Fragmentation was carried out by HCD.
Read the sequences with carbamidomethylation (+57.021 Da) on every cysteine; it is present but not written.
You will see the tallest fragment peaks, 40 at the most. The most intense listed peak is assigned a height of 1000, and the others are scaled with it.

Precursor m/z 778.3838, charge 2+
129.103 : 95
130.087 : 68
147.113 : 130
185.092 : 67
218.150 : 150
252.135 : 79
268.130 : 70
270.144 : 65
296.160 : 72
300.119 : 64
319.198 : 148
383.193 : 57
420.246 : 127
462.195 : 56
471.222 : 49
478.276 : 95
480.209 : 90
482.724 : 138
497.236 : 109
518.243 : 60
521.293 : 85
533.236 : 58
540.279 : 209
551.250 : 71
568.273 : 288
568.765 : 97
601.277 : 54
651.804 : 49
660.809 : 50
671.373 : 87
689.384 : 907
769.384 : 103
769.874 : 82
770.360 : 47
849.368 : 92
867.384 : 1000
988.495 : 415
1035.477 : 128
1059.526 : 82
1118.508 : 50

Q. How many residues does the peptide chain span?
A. A total of 16 residues.

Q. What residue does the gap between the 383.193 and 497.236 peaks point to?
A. The distance between the peaks is 114.043, which fits the residue mass of asparagine (N), 114.043.

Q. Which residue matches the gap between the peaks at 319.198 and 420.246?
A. Observed 101.048, residue mass 101.048, matched to threonine (T).

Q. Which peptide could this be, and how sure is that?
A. PPTSNAPSDPATTTAK
Probability correct: 0.99

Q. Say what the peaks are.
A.
mz,ion
147.113,y1
218.150,y2
319.198,y3
420.246,y4
521.293,y5
689.384,y7
988.495,y10
1059.526,y11
296.160,b3
383.193,b4
497.236,b5
568.273,b6
867.384,b9
1035.477,b11
129.103,y1-18
130.087,y1-17
671.373,y7-18
480.209,b5-17
551.250,b6-17
849.368,b9-18
1118.508,b12-18
540.279,a6
769.384,precursor-18^2+
769.874,precursor-17^2+
185.092,int. PS
252.135,int. PAT-18
270.144,int. PAT
300.119,int. PSD
471.222,int. PTSNA

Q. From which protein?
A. Golgi reassembly-stacking protein 2 (GORASP2, Q9H8Y8), residues 388 to 403.

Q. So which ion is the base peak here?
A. What appears at m/z 867.384 is b9, namely the first 9 residues (PPTSNAPSD), charge 1+.